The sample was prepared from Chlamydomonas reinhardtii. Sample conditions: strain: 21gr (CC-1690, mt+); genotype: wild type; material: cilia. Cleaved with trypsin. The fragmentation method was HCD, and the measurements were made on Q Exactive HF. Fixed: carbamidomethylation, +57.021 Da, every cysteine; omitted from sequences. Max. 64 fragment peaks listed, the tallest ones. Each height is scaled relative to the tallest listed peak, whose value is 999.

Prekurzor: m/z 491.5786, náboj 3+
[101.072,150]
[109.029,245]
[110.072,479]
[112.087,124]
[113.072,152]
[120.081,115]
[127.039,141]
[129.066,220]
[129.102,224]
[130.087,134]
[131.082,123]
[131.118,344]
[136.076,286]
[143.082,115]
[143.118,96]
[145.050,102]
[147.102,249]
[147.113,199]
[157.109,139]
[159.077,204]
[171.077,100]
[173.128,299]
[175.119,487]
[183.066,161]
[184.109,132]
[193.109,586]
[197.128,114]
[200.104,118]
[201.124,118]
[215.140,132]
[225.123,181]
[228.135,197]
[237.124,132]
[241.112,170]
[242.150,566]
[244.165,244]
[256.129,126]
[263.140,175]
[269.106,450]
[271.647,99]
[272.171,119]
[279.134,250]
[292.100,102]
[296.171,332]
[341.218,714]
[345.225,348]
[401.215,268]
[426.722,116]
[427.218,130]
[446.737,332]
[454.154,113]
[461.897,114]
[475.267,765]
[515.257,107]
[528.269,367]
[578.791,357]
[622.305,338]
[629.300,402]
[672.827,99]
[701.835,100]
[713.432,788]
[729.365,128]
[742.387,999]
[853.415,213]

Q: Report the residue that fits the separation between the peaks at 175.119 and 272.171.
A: Here the gap is 97.052, a match for proline (P) with its residue mass of 97.053.

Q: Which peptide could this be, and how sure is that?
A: AGTSTYATEYRPR (confidence 0.99)

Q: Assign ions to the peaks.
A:
ion	m/z
a2	101.07
immonium R-NH3	112.09
b2	129.07
immonium Y	136.08
y1-H2O	157.11
y1	175.12
y2	272.17
y4^2	296.17
y7^2	446.74
y8^2	528.27
y9^2	578.79
y10^2	622.31
y11^2	672.83

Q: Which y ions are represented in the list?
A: y1, y2, y4, y7, y8, y9, y10 and y11.

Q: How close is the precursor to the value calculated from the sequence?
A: Calc. m/z 491.5758, error +5.7 ppm.